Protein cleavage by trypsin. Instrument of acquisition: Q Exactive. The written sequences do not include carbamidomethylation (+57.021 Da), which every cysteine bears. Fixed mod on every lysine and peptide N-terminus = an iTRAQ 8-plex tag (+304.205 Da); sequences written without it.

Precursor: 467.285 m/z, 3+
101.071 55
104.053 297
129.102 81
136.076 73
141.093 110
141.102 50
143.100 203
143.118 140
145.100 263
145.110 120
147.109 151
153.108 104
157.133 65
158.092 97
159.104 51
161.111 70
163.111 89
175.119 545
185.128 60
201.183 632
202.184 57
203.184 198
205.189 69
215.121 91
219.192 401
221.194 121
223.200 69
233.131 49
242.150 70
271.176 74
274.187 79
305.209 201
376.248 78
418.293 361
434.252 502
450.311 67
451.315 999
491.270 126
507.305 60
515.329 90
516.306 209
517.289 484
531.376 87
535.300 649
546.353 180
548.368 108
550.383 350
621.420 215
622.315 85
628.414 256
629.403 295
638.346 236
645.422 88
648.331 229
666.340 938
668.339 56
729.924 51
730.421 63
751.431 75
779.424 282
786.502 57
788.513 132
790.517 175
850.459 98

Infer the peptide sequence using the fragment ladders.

Given a precursor m/z of 467.285 and a charge of 3+, the neutral mass equals 1398.833 Da.

For the y series, read from the C-terminus and start from water plus a proton (19.018):
y1 451.315: +432.297 = K(+304.21)
y2 550.383: +99.068 = V
y3 621.420: +71.037 = A
The whole peptide (MH+) lies 778.42 above the last y ion, matching residues left unassigned

From the N-terminus, the b series, with one proton (1.007) as its origin:
b1 434.252: +433.245 = E with the terminal +304.21
b2 535.300: +101.048 = T
b3 666.340: +131.040 = M
b4 779.424: +113.084 = L/I
b5 850.459: +71.035 = A
Delta (MH+ - H2O - last b): 531.37 = possibly K(+304.21) + V (order not shown)

The assignment is ETMLAVK, and calculation gives its mass as 1398.837 Da. These steps cannot tell L from I.

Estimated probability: 99%
Annotated peaks: 451.315 (y1+) | 550.383 (y2+) | 621.420 (y3+) | 434.252 (b1+) | 535.300 (b2+) | 666.340 (b3+) | 779.424 (b4+) | 850.459 (b5+) | 517.289 (b2-H2O+) | 648.331 (b3-H2O+) | 507.305 (a2+) | 638.346 (a3+) | 751.431 (a4+) | 157.133 (LA-CO internal) | 185.128 (LA internal) | 104.053 (immonium M) | 305.209 (cleaved tag)